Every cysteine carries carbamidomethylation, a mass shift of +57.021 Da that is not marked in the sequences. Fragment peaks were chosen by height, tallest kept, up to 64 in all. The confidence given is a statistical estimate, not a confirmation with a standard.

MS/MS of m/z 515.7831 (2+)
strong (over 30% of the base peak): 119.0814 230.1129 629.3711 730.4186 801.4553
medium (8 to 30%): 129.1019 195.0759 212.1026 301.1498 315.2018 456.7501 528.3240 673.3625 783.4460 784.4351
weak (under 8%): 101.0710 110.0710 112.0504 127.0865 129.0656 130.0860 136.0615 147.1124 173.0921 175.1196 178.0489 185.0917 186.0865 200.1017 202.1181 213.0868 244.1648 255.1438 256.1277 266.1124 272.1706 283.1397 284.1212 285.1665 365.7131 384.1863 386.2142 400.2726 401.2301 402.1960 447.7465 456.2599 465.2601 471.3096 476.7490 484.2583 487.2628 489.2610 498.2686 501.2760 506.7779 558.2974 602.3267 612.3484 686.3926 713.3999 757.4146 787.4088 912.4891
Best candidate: TQATTGARPK
Certainty: 99%
Formula: C42H75N15O15
Theoretical neutral mass: 1029.5567 Da
Precursor error: -4.9 ppm
Explained intensity: 69%
Bonds covered: 7 of 9
Source protein: G-protein coupled receptor-associated sorting protein 2 (GPRASP2, Q96D09)
Position in protein: 42-51
Protein's organism: Homo sapiens
Peak identities:
m/z 801.4553: y(8)
m/z 230.1129: b(2)
m/z 730.4186: y(7)
m/z 629.3711: y(6)
m/z 528.3240: y(5)
m/z 301.1498: b(3)
m/z 129.1019: y(1)-H2O
m/z 212.1026: b(2)-H2O
m/z 784.4351: y(8)-NH3
m/z 783.4460: y(8)-H2O
m/z 456.7501: y(9)-NH3++
m/z 244.1648: y(2)
m/z 202.1181: a(2)
m/z 456.2599: y(9)-H2O++
m/z 101.0710: imm Q
m/z 147.1124: y(1)
m/z 912.4891: y(9)-NH3
m/z 213.0868: b(2)-NH3
m/z 283.1397: b(3)-H2O
m/z 506.7779: prec-H2O++
m/z 284.1212: b(3)-NH3
m/z 386.2142: int(TGAR)
m/z 612.3484: y(6)-NH3
m/z 130.0860: y(1)-NH3
m/z 173.0921: int(AT)
m/z 401.2301: y(8)++
m/z 384.1863: b(4)-H2O
m/z 465.2601: y(9)++
m/z 200.1017: int(QA)
m/z 787.4088: b(8)
m/z 129.0656: int(GA)
m/z 365.7131: y(7)++
m/z 285.1665: int(GAR)
m/z 402.1960: b(4)

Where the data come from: The sample was sourced from Homo sapiens. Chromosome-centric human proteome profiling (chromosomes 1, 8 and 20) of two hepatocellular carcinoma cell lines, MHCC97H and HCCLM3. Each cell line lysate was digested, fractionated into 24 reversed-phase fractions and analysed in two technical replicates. Sample details: run type: fraction series; strain: MHCC97H; material: cells; health: hepatocellular carcinoma; method: Q Exactive, data-dependent LC-MS/MS. The method of fragmentation was HCD.